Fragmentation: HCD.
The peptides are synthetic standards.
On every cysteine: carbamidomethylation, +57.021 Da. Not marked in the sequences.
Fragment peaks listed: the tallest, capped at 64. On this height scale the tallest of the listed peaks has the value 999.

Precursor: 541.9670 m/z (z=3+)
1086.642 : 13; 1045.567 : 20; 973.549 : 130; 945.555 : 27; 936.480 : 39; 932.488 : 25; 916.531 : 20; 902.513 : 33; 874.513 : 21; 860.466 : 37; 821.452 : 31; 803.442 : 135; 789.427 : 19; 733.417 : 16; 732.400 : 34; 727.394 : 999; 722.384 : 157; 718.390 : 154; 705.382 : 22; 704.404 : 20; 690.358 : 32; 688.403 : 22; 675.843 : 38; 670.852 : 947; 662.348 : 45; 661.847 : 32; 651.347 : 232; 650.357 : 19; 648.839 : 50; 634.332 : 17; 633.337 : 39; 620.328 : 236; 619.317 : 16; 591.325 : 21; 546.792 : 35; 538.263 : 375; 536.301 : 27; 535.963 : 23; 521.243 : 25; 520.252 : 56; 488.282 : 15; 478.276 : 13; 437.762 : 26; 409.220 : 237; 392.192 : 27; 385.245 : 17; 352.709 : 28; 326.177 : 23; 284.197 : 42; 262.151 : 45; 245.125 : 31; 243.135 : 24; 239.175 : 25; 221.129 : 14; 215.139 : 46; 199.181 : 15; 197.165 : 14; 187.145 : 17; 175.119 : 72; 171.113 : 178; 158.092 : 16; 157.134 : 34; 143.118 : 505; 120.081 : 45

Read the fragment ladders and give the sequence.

Precursor m/z = 541.9670, charge = 3+, neutral mass = 1622.879 Da.

y-ion series, C-terminus onward, starting at 19.018 (water plus a proton):
y1 175.119: +156.101 = R
y2 262.151: +87.032 = S
y3 409.220: +147.069 = F
y4 538.263: +129.043 = E
y5 651.347: +113.084 = L/I
y6 722.384: +71.037 = A
y7 821.452: +99.068 = V
y8 936.480: +115.028 = D
Remaining mass between the last y ion and MH+: 687.41 = unidentified residues

b ions, from the N-terminus, starting at a proton (1.007):
b2 171.113: +170.106 = a gap (could be A + V, or G + L/I, in either order)
b3 284.197: +113.084 = L/I
b4 385.245: +101.048 = T
b 803.442: +418.197 = unidentified residues
b 902.513: +99.071 = V
b 973.549: +71.036 = A
b 1086.642: +113.093 = L/I

Joining the ladders at b 385.245 and y 936.480: 303.17 = a gap (could be F + R, in either order)

What the steps support is <gap 170.106>LT<gap 303.17>DVALEFSR; they leave the rest open. Mass does not tell L from I, so L stands for either.

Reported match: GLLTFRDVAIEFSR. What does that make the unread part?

170.106 = GL (calculated 170.106)
303.17 = FR (calculated 303.170)
Its calculated mass is 1622.878 Da, and the precursor gives 1622.879.

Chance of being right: 0.99
Peak identities: 727.394 is y12^2; 670.852 is y11^2; 143.118 is a2; 538.263 is y4; 409.220 is y3; 620.328 is y10^2; 651.347 is y5; 171.113 is b2; 722.384 is y6; 718.390 is y12-H2O^2; 803.442 is b7; 973.549 is b9; 175.119 is y1; 520.252 is y4-H2O; 215.139 is internal-LT; 262.151 is y2; 662.348 is y11-H2O^2+i; 120.081 is imm. F; 284.197 is b3; 936.480 is y8; 633.337 is y5-H2O; 546.792 is y9^2; 902.513 is b8; 661.847 is y11-H2O^2; 245.125 is y2-NH3; 821.452 is y7; 536.301 is prec-H2O^3+i; 945.555 is a9; 392.192 is y3-NH3; 243.135 is internal-IE; 535.963 is prec-H2O^3; 326.177 is y5^2; 874.513 is a8; 385.245 is b4; 187.145 is internal-LT-CO; 158.092 is y1-NH3; 1086.642 is b10; 478.276 is b9-H2O^2